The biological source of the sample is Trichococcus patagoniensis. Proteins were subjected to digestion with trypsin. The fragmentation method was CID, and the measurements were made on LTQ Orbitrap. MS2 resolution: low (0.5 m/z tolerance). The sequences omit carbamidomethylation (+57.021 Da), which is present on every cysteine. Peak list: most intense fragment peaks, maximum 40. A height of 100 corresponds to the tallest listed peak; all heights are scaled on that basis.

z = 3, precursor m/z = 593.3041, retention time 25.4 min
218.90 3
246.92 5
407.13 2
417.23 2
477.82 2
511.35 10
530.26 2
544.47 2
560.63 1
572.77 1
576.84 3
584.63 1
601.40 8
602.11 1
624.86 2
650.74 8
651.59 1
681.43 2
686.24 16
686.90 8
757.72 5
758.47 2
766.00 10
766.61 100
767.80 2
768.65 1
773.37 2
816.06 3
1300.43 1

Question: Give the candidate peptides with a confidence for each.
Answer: FVCAVGNEKNELLER
Confidence in the match: 0.99

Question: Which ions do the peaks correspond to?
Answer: a2 (218.90) | b2 (246.92) | b3 (407.13) | y3 (417.23) | y13^3+ (511.35) | y10^2+ (601.40) | y11^2+ (650.74) | b12^2+ (681.43) | y12^2+ (686.24) | y13^2+ (766.61) | y6 (773.37) | y14^2+ (816.06)

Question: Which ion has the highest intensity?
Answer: The signal at m/z 766.61 is annotated y13^2+: the last 13 residues (CAVGNEKNELLER), charge 2+.